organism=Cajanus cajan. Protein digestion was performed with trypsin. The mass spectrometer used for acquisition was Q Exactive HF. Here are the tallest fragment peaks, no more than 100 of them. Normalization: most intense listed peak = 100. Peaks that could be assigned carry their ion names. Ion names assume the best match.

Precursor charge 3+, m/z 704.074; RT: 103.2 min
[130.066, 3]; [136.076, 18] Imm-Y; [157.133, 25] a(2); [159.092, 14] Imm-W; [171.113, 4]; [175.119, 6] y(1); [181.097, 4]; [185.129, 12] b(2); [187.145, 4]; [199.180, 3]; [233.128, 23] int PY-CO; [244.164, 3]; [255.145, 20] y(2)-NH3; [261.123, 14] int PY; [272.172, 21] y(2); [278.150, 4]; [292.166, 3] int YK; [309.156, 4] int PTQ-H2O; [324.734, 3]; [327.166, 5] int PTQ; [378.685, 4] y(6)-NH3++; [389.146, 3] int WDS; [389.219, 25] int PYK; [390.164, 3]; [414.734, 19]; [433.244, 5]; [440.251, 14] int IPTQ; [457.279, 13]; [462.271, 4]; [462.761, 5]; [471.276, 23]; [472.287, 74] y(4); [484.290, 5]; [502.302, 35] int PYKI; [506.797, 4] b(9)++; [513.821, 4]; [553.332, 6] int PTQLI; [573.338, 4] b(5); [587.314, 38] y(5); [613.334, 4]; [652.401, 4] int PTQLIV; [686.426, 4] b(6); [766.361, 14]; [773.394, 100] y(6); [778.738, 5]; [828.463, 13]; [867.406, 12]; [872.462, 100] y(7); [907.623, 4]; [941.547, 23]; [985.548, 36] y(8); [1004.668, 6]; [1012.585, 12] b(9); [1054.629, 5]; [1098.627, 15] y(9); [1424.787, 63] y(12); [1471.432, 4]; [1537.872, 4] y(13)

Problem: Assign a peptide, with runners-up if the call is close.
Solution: IAPYKIPTQLIVWDSLPR, probability 0.99

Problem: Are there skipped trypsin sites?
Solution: The number of missed sites is 1: after K5.

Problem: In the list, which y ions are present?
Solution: y1, y2, y4, y5, y6, y7, y8, y9, y12 and y13.

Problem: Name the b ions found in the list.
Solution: b2, b5, b6 and b9.